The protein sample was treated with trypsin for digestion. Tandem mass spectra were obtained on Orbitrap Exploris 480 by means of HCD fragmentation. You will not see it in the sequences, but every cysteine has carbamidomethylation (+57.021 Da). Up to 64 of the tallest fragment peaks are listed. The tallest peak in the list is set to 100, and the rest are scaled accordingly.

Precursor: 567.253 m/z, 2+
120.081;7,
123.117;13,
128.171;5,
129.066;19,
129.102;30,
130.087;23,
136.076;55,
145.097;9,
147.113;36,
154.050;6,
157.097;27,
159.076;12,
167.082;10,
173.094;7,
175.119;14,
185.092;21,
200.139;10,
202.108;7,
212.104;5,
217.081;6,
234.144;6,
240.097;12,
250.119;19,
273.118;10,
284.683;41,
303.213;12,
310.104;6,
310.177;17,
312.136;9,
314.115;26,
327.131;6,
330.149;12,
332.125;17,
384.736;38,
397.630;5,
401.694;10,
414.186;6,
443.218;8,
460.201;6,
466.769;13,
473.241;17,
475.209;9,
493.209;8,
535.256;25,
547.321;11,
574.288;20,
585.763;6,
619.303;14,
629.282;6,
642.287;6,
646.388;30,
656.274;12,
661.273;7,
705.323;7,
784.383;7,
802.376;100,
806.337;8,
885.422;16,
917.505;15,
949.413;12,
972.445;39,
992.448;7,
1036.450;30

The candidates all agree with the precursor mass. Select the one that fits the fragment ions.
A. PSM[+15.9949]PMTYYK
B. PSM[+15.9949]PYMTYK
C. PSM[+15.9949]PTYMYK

The answer is A. Ion matches (b and y): 13 for A, 10 for B and 10 for C.

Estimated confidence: high
Identified fragments: {"802.38": "y6", "136.08": "immonium Y", "972.45": "y8-64", "147.11": "y1", "129.10": "y1-18", "1036.45": "y8", "157.10": "a2", "314.12": "b3-18", "535.26": "precursor-64^2", "130.09": "y1-17", "185.09": "b2", "574.29": "y4", "310.18": "y2", "332.13": "b3", "473.24": "y3", "885.42": "y7-64", "330.15": "PMT internal", "656.27": "PMTYY internal", "949.41": "y7", "401.69": "y6^2", "167.08": "b2-18", "312.14": "PMT-18 internal", "475.21": "y7^2", "493.21": "PMTY internal", "661.27": "b6", "784.38": "y6-18", "705.32": "y5"}